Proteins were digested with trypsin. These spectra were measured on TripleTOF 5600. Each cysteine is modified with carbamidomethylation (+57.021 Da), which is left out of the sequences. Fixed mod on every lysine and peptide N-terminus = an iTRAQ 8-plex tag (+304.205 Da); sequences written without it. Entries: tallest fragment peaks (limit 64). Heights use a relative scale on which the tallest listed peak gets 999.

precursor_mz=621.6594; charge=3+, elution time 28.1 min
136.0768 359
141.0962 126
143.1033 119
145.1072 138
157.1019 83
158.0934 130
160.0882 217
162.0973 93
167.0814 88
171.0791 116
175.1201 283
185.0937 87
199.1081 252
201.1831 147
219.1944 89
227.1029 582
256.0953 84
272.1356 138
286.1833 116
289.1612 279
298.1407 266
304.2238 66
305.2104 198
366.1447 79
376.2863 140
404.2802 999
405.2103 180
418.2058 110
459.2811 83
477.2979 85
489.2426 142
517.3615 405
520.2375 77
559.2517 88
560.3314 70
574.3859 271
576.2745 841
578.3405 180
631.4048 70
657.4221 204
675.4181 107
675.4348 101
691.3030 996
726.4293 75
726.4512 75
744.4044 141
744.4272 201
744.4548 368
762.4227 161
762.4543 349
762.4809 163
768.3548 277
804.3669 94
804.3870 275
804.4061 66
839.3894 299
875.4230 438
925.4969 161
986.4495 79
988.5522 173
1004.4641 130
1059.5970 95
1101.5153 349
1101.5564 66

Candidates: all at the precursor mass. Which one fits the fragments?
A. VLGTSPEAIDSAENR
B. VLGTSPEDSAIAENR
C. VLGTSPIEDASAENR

Choice A (VLGTSPEAIDSAENR). The b and y ions that match come to 16 for A, 13 for B and 12 for C.

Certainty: near certain
Fragment annotation: {"y(1)-NH3": 158.0934, "int(SP-H2O)": 167.0814, "y(1)": 175.1201, "int(SP)": 185.0937, "int(PE-CO)": 199.1081, "int(PE)": 227.1029, "y(2)-NH3": 272.1356, "y(2)": 289.1612, "int(PEA)": 298.1407, "whole tag": 305.2104, "a(1)": 376.2863, "b(1)": 404.2802, "y(3)": 418.2058, "y(4)": 489.2426, "b(2)": 517.3615, "y(5)-NH3": 559.2517, "b(3)": 574.3859, "y(5)": 576.2745, "b(4)-H2O": 657.4221, "b(4)": 675.4348, "y(6)": 691.3030, "b(5)-H2O": 744.4548, "y(7)": 804.3870, "y(8)": 875.4230, "y(9)-H2O": 986.4495, "b(7)": 988.5522, "y(9)": 1004.4641, "b(8)": 1059.5970, "y(10)": 1101.5153}